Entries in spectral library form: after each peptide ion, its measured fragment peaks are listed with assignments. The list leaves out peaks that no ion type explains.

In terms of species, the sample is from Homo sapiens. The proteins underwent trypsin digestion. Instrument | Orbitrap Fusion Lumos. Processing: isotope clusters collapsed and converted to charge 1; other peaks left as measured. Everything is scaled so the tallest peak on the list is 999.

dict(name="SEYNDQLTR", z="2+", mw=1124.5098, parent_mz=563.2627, m_z=[136.08,175.12,189.09,217.08,276.17,389.25,446.71,517.31,632.33,729.35,746.38,892.42,909.44], intensity=[206,111,300,328,109,108,34,111,279,30,427,22,999], assignment=["imm Y","y1","a2","b2","y2","y3","y7-NH3 2+","y4","y5","y6-NH3","y6","y7-NH3","y7"])
Confidence: near certain, 99%

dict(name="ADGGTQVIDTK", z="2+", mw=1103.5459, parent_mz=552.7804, m_z=[129.10,147.11,159.08,187.07,244.09,248.16,363.19,384.15,393.72,450.74,476.27,512.21,575.34,629.29,686.37,703.40,804.44,861.46,900.47,918.49,1015.51,1033.51], intensity=[134,40,212,318,28,582,476,41,54,255,439,32,506,84,131,321,263,193,33,999,219,176], assignment=["y1-H2O","y1","a2","b2","b3","y2","y3","b5-H2O","y7-H2O 2+","y9-H2O 2+","y4","b6-H2O","y5","b7","y6-NH3","y6","y7","y8","y9-H2O","y9","y10-H2O","y10"])
Confidence: near certain, 99%

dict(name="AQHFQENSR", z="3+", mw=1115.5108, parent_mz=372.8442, m_z=[110.07,120.08,158.09,175.12,183.08,245.12,257.14,262.15,266.13,285.13,319.15,337.16,359.17,376.19,413.19,456.24,484.23,487.23,505.24,612.29,615.29,616.27,633.30,762.36,763.34,780.37,900.40,917.42,1027.47], intensity=[449,574,125,399,69,118,150,606,113,211,160,527,218,999,304,98,193,258,815,180,112,595,466,79,366,823,164,297,634], assignment=["imm H","imm F","y1-NH3","y1","b2-NH3","y2-NH3","internal HF-CO","y2","internal QH","internal HF","b3-H2O","b3","y3-NH3","y3","internal QHF","a4","b4","y4-H2O","y4","b5","y5-H2O","y5-NH3","y5","y6-H2O","y6-NH3","y6","y7-NH3","y7","y8-H2O"])
Confidence: near certain, 99%